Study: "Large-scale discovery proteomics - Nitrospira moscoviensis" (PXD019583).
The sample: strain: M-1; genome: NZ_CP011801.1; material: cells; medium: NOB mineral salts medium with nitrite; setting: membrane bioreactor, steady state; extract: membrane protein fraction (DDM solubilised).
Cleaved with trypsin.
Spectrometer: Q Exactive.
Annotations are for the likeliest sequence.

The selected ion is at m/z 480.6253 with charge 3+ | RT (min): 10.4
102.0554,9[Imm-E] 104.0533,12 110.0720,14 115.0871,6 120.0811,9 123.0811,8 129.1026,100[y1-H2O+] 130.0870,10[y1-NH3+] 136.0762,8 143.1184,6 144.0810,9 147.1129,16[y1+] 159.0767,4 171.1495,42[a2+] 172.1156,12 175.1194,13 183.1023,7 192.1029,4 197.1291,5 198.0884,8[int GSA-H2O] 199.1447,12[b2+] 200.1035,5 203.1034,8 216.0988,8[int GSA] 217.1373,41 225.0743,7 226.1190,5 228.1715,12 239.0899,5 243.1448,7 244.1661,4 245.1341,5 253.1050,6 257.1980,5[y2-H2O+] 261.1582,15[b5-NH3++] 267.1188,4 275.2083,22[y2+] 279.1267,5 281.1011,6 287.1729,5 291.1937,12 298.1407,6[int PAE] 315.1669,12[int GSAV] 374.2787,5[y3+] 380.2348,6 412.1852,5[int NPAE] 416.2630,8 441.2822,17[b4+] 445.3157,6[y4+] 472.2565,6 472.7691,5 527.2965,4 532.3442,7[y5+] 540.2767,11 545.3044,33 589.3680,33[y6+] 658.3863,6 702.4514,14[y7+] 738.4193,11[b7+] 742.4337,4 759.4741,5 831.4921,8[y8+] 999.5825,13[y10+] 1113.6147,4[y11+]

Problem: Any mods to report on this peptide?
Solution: None.

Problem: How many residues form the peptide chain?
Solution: A total of 14 residues.

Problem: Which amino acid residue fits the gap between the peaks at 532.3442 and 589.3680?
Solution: They sit 57.0238 apart, and that matches glycine (G) (residue mass 57.0215).

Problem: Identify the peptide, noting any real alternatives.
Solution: VVKNPAEIGSAVKK
Confidence in the match: 99%

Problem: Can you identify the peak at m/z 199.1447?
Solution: The ion b2+ gives the peak at m/z 199.1447; it corresponds to the first 2 residues (VV), charge 1+.

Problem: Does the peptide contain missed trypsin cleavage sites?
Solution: Missed sites: 2, after K3 and K13.

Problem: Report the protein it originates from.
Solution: Succinate--CoA ligase [ADP-forming] subunit alpha (sucD, A0A0K2G850), residues 273 to 286.

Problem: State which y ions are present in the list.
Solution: y1, y2, y3, y4, y5, y6, y7, y8, y10 and y11.